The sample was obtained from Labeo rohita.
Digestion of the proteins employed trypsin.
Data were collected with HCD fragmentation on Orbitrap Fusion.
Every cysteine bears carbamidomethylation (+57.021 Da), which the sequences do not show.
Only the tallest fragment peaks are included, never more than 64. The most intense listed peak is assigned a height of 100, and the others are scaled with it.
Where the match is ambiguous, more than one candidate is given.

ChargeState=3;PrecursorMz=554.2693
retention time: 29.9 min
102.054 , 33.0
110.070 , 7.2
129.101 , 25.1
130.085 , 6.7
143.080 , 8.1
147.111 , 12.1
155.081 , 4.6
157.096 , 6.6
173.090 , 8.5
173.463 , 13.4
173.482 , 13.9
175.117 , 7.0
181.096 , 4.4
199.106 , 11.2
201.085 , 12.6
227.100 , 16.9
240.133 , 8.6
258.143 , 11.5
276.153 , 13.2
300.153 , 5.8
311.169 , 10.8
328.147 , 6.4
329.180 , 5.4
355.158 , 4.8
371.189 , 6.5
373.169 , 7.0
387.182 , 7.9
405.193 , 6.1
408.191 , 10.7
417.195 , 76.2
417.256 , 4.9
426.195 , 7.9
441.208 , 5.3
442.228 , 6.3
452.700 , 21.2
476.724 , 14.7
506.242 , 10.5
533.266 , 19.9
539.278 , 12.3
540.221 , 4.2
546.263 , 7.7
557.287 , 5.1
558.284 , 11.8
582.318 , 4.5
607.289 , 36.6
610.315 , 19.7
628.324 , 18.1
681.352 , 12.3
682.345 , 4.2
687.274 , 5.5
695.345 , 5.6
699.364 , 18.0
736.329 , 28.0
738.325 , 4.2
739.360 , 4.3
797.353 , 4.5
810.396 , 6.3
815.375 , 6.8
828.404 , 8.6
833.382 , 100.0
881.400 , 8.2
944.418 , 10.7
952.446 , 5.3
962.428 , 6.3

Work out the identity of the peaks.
{"a1": 102.054, "y1-18": 129.101, "y1-17": 130.085, "AA internal": 143.080, "y1": 147.111, "AE-28 internal": 173.090, "EP-28 internal": 199.106, "AE internal": 201.085, "EP internal": 227.100, "b2-18": 240.133, "b2": 258.143, "y2": 276.153, "DLA internal": 300.153, "PET internal": 328.147, "b3-18": 355.158, "DLAA internal": 371.189, "b3": 373.169, "y3-18": 387.182, "y3": 405.193, "y7-18^2+": 408.191, "y7^2+": 417.195, "y4": 506.242, "b5-18": 539.278, "b5": 557.287, "y5": 607.289, "b6-18": 610.315, "b6": 628.324, "b7-18": 681.352, "PETTEE internal": 687.274, "b7": 699.364, "y6": 736.329, "b8-18": 810.396, "y7-18": 815.375, "b8": 828.404, "y7": 833.382, "y8-18": 944.418, "y8": 962.428}

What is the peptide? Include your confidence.
EKDLAAAEPETTEEK (99%)

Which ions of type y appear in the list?
y1, y2, y3, y4, y5, y6, y7 and y8.

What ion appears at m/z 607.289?
Peak m/z 607.289 -> y5: the last 5 residues (TTEEK), charge 1+.

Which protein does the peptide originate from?
Heterochromatin protein 1-binding protein 3 (H4Q32_023217, A0ABQ8M830), residues 76 to 90 (not unique: other genes encoding it, 1).

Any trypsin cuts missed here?
After K2; 1 in total.